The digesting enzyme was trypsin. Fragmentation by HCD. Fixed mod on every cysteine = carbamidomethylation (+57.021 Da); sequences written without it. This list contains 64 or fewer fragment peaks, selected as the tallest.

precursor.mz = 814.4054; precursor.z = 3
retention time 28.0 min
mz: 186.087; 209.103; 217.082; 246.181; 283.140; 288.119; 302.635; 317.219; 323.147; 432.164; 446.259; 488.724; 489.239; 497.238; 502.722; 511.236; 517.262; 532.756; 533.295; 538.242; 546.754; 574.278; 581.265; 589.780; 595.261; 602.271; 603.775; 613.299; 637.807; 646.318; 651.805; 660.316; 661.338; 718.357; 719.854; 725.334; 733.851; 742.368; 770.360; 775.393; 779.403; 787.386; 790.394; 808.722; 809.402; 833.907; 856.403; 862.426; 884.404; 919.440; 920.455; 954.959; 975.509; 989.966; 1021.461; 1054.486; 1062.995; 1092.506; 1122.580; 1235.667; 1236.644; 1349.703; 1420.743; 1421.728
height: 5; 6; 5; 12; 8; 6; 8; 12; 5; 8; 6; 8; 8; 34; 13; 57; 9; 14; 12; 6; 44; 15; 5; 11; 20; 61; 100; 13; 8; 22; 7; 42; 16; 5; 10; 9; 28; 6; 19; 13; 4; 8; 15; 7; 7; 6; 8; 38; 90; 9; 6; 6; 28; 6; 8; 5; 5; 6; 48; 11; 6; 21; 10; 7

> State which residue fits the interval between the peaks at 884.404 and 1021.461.
Taking the difference yields 137.057, in agreement with histidine (H), residue mass 137.059.

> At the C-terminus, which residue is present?
Lysine (K)

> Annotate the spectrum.
186.087  internal AN
209.103  internal HA
217.082  internal SE
246.181  y2
283.140  internal PAN
288.119  internal ASE
317.219  y3
323.147  internal ANH
432.164  b3
446.259  y4
502.722  b9-NH3++
511.236  b9++
533.295  y5
538.242  b10-NH3++
546.754  b10++
574.278  a5
595.261  b11-NH3++
602.271  b5
603.775  b11++
651.805  b12-NH3++
660.316  b12++
725.334  b13-NH3++
733.851  b13++
742.368  a7
770.360  b7
775.393  y8
779.403  y15++
790.394  b14++
808.722  precursor-NH3+++
833.907  b15++
856.403  a8
862.426  y9
884.404  b8
919.440  b17++
954.959  b18++
975.509  y10
989.966  b19-NH3++
1021.461  b9
1054.486  b20-NH3++
1062.995  b20++
1092.506  b10
1122.580  y11
1235.667  y12
1349.703  y13
1420.743  y14

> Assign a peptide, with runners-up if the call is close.
CRDGIPANHANIFLSNGASEAVK
How sure: confident, 99%
Also possible: -